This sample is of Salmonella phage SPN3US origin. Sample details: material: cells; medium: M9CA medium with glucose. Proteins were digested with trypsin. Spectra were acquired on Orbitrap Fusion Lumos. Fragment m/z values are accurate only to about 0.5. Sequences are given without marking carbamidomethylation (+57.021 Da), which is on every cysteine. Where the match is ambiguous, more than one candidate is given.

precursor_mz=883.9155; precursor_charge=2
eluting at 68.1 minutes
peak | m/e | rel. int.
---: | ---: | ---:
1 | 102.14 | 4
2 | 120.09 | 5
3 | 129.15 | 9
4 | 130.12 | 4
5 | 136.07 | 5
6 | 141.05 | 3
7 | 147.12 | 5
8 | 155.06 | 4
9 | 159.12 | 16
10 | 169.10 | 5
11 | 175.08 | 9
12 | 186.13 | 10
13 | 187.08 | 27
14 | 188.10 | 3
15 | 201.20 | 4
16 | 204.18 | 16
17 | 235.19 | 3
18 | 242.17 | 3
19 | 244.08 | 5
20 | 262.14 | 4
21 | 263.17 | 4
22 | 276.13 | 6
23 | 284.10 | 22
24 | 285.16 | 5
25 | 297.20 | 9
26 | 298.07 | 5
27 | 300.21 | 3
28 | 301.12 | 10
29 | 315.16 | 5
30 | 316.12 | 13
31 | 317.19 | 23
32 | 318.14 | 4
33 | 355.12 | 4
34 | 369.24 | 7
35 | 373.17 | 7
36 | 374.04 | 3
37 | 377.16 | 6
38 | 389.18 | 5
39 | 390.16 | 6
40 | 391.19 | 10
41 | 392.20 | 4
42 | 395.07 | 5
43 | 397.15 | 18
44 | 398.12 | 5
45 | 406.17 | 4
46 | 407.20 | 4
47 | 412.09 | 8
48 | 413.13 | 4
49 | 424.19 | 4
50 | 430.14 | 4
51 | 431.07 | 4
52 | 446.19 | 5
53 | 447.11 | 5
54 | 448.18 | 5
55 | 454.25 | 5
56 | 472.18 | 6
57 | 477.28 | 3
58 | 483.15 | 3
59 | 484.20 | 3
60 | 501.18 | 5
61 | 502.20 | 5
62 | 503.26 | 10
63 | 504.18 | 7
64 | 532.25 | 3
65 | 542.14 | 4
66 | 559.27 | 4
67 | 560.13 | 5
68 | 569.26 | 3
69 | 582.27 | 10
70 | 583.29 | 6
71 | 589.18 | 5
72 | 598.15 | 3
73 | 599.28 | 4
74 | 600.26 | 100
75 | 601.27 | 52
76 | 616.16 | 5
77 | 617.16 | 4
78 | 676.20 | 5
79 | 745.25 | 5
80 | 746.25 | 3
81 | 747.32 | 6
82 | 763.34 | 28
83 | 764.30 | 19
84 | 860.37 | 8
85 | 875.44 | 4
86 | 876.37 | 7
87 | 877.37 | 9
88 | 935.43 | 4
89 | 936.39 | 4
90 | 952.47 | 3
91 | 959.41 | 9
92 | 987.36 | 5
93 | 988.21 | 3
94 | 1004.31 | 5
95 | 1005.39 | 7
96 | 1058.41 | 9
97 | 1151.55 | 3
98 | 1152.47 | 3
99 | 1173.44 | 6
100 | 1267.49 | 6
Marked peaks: {"y1": 147.12, "y2": 204.18, "y3": 317.19, "y4": 446.19, "y5": 503.26, "y6": 600.26, "y10": 1151.55, "b2": 187.08, "b3": 316.12, "b4": 373.17, "b5": 501.18, "b6": 616.16, "y1-H2O": 129.15, "y2-H2O": 186.13, "y3-NH3": 300.21, "y6-H2O": 582.27, "b2-H2O": 169.10, "b4-H2O": 355.12, "b5-H2O": 483.15, "b5-NH3": 484.20, "b6-H2O": 598.15, "b6-NH3": 599.28, "b7-H2O": 745.25, "b9-NH3": 987.36, "a2": 159.12, "b7 or y7": 763.34, "imm. F": 120.09, "imm. Y": 136.07, "y6 M+1": 601.27, "b9-NH3 M+1": 988.21}
Candidate peptides:
* DAEGQDFQLYPGELGK - 0.99
Modifications: none
Monoisotopic mass: 1765.8159 Da
Matched intensity: 49%
Bond coverage: 11 of 15
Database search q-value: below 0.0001
Observed mass: 1765.816 Da
Order taken from the database: D1-A2, F7-Y10